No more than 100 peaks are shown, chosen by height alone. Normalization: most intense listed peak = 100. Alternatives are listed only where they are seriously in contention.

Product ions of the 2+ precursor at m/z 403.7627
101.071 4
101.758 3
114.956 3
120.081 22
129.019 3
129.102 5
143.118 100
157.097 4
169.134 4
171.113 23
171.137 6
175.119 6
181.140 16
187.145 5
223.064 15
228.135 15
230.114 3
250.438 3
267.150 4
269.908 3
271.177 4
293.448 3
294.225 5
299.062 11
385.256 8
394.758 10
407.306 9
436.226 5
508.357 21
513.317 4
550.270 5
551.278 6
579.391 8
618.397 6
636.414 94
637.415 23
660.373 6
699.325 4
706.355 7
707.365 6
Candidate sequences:
* GLGATLLR(+6) [very high]
Modifications: a heavy SILAC label on R8
Chemical formula: C29[13C]6H65N11O10
Calculated mass: 805.5117 Da
Intensity explained: 67%
Bond coverage: 6 of 7
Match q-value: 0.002
Neutral mass: 805.511 Da
Peak identities: 143.12 -> a2; 171.11 -> b2; 181.14 -> y1; 228.14 -> b3; 230.11 -> int(GAT); 294.23 -> y2; 394.76 -> precursor-18(2+); 407.31 -> y3; 508.36 -> y4; 579.39 -> y5; 618.40 -> y6-18; 636.41 -> y6; 637.42 -> y6 13C

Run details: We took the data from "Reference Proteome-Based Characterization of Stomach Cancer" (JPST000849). Source species: Homo sapiens. Sample conditions: strain: MKN-45; material: cells; health: stomach cancer; fraction: fraction 7. Digestion: trypsin. Instrument = Q Exactive; fragmentation = HCD.